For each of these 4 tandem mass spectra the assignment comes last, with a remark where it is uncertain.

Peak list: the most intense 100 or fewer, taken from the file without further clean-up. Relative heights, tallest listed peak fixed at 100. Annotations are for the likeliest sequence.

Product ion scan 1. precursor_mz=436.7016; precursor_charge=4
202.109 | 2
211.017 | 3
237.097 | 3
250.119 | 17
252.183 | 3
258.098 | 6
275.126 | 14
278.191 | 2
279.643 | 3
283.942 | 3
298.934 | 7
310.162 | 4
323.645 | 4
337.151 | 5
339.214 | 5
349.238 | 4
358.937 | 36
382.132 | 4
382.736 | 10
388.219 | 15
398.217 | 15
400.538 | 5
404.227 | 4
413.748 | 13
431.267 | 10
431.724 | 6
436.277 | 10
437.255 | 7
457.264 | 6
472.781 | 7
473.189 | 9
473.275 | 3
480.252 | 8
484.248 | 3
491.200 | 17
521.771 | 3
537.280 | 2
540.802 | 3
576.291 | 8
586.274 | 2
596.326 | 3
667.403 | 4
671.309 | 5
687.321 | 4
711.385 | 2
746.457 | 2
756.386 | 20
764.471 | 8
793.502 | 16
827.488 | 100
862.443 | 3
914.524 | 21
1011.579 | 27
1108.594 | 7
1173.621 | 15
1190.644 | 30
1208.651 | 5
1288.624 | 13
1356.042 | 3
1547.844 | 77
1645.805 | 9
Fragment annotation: 252.183 = y2 | 349.238 = y3 | 862.443 = y7 | 431.724 = y7++ | 480.252 = y8++ | 275.126 = b2 | 491.200 = b4 | 764.471 = y7-H3PO4 | 382.736 = y7-H3PO4++ | 431.267 = y8-H3PO4++ | 521.771 = y9-H3PO4++ | 473.189 = b4-H2O | 237.097 = b4-H2O++ | 586.274 = b5-H2O | 687.321 = b6-H3PO4
Shortlist: {"HHESIT(ph)PPSR(+6)S(ph)PTK(+4)": "likely, 75%", "HHESIT(ph)PPS(ph)R(+6)SPTK(+4)": "long shot, 20%"}
Observed mass: 1742.777 Da

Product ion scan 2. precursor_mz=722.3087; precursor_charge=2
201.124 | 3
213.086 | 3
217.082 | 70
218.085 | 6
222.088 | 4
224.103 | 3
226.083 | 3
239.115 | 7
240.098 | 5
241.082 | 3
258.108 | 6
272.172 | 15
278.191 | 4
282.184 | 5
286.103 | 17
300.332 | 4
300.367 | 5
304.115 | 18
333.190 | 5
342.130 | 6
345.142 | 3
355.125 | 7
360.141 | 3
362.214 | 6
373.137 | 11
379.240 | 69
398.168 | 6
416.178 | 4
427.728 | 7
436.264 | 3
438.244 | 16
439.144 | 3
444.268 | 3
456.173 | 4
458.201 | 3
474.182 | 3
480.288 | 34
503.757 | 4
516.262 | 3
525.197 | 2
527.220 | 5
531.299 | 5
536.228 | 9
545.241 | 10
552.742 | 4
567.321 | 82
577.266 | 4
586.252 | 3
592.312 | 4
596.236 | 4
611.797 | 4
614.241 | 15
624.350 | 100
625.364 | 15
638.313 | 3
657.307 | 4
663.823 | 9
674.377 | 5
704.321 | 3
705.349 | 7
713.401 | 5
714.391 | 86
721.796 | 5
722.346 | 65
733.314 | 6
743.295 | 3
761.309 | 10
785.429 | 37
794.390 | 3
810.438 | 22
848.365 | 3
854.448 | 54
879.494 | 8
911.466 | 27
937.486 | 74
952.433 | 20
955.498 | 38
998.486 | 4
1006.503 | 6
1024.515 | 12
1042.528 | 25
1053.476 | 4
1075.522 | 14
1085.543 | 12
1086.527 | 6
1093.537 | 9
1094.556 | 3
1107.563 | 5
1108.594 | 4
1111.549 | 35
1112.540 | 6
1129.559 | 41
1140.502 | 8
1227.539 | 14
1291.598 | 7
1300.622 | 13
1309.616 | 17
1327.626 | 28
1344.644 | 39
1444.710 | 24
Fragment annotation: 282.184 = y2 | 379.240 = y3 | 480.288 = y4 | 567.321 = y5 | 714.391 = y6 | 785.429 = y7 | 952.433 = y8 | 1053.476 = y9 | 1140.502 = y10 | 1227.539 = y11 | 217.082 = b2 | 304.115 = b3 | 362.214 = y3-NH3 | 854.448 = y8-H3PO4 | 427.728 = y8-H3PO4++ | 955.498 = y9-H3PO4 | 1042.528 = y10-H3PO4 | 1129.559 = y11-H3PO4 | 286.103 = b3-H2O | 373.137 = b4-H2O | 474.182 = b5-H2O | 218.085 = b2 iso1
Shortlist: {"SESSTS(ph)AFSTPTR(+6)": "near certain, 99%"}
Mods: phosphorylation on S6 and a heavy SILAC label on R13
Elemental formula: C49[13C]6H89N16O27P
Theoretical neutral mass: 1442.6022 Da
Explained intensity: 44%
Bond coverage: 10 of 12
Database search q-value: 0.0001
Observed mass: 1442.603 Da

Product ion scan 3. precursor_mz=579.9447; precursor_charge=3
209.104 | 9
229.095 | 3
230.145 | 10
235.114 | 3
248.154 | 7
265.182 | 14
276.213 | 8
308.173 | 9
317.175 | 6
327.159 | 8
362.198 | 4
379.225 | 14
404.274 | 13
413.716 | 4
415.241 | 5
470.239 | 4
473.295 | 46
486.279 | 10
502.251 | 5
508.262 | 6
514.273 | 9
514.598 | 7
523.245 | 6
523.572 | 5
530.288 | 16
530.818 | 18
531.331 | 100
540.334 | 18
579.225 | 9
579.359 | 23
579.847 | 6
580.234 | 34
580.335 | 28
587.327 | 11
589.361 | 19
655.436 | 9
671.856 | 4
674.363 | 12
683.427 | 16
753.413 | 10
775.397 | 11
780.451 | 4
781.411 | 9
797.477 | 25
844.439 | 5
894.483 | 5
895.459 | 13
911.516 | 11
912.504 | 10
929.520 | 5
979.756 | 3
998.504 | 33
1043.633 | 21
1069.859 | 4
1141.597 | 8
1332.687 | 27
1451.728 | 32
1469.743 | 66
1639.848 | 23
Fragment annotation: 415.241 = y3 | 486.279 = y4 | 587.327 = y5 | 674.363 = y6 | 523.245 = y14+++ | 308.173 = b3 | 998.504 = y10-H3PO4 | 1332.687 = y13-H3PO4 | 1469.743 = y14-H3PO4
Shortlist: {"VAHSDK(+4)PGS(ph)TSTASFR(+6)": "likely, 75%", "VAHSDK(+4)PGST(ph)STASFR(+6)": "long shot, 10%", "VAHS(ph)DK(+4)PGSTSTASFR(+6)": "long shot, 5%"}
Observed mass: 1736.812 Da

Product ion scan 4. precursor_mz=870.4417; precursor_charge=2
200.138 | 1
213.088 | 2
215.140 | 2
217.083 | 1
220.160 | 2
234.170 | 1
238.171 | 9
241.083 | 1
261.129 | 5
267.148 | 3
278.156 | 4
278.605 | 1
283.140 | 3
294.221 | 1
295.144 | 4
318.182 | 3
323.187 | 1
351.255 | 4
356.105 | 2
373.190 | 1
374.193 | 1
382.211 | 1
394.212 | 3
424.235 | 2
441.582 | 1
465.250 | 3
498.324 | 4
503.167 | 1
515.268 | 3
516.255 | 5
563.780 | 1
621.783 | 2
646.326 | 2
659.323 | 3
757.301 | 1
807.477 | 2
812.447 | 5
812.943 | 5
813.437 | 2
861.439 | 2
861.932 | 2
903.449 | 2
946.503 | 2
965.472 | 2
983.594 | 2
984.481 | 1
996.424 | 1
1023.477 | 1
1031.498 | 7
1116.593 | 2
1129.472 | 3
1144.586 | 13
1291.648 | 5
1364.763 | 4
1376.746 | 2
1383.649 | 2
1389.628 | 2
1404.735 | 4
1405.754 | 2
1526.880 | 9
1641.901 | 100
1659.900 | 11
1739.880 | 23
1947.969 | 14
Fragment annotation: 238.171 = y2 | 351.255 = y3 | 498.324 = y4 | 983.594 = y8 | 812.943 = y14++ | 278.156 = b2 | 757.301 = b7 | 1129.472 = b10 | 621.783 = b11++ | 1389.628 = b12 | 220.160 = y2-H2O | 1364.763 = y13-H3PO4 | 1526.880 = y14-H3PO4 | 261.129 = b2-NH3 | 515.268 = b5-H2O | 516.255 = b5-NH3 | 659.323 = b7-H3PO4 | 903.449 = b9-H3PO4 | 1031.498 = b10-H3PO4 | 1144.586 = b11-H3PO4 | 1291.648 = b12-H3PO4 | 646.326 = b12-H3PO4++ | 1404.735 = b13-H3PO4 | 861.439 = prec-H2O++ | 1739.880 = prec | 373.190 = internal-PFQ | 813.437 = y14++ iso1
Shortlist: {"DR(+6)PASGS(ph)PFQLFLSK(+4)": "likely, 70%", "DR(+6)PAS(ph)GSPFQLFLSK(+4)": "long shot, 30%"}
Observed mass: 1738.869 Da

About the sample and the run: This one is from Homo sapiens. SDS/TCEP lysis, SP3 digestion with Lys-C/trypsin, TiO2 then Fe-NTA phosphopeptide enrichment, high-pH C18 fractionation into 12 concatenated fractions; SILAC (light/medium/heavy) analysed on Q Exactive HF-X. The sample was digested using trypsin. The instrument in this experiment was Q Exactive HF-X. Fragment peaks have been charge-reduced to 1+ wherever their charge could be determined.